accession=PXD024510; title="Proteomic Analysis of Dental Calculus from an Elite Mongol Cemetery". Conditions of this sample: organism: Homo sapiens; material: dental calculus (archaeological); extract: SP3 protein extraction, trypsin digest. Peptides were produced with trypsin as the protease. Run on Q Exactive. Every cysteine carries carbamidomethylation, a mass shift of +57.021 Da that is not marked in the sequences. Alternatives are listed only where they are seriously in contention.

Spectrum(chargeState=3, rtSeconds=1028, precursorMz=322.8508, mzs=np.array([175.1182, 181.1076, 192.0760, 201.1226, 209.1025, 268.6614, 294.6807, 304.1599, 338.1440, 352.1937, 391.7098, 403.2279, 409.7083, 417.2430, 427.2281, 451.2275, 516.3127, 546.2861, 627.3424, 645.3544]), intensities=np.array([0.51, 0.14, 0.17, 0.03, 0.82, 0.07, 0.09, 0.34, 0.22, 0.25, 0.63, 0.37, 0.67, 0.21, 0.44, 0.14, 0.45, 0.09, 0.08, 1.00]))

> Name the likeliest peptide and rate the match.
IAHEIVER 99%

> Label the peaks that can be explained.
175.1182  y1
181.1076  int. AH-28
209.1025  int. AH
304.1599  y2
338.1440  int. AHE
391.7098  y6^2+
403.2279  y3
427.2281  y7^2+
451.2275  b4
516.3127  y4
627.3424  y5-18
645.3544  y5

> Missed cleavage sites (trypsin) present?
Zero missed sites.

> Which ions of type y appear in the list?
y1, y2, y3, y4, y5, y6 and y7.